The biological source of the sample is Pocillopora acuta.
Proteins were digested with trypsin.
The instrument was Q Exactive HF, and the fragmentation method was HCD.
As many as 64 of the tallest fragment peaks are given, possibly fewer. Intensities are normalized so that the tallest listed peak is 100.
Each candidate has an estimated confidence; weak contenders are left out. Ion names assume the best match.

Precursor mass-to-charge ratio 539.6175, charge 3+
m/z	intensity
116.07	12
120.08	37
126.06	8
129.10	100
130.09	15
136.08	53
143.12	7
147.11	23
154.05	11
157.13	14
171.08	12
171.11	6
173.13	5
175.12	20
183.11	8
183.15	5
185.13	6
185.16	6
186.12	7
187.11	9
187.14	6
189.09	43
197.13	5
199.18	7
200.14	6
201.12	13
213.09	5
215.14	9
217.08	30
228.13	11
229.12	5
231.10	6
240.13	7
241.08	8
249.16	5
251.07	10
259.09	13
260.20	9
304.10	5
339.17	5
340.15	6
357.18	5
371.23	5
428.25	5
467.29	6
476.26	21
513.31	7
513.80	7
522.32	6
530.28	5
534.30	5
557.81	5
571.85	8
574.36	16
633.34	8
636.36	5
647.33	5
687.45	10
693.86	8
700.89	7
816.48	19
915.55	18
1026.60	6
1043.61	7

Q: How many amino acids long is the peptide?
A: 14 residues in total.

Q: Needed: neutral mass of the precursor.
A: Taking the proton mass 1.00728 off the m/z and then multiplying by 3 gives 1615.831 Da.

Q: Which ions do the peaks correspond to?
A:
* 129.10 = y1-H2O
* 130.09 = y1-NH3
* 147.11 = y1
* 189.09 = a2
* 217.08 = b2
* 260.20 = y2
* 339.17 = internal-EVQ-H2O
* 357.18 = internal-EVQ
* 371.23 = y3-H2O
* 428.25 = internal-EIGK
* 513.31 = y9-H2O^2
* 513.80 = y9-NH3^2
* 522.32 = y9^2
* 571.85 = y10^2
* 574.36 = y5
* 636.36 = y11^2
* 687.45 = y6
* 700.89 = y12^2
* 816.48 = y7
* 915.55 = y8
* 1026.60 = y9-NH3
* 1043.61 = y9

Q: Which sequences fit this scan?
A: SEEEVQVEIGKEIK, high, 99%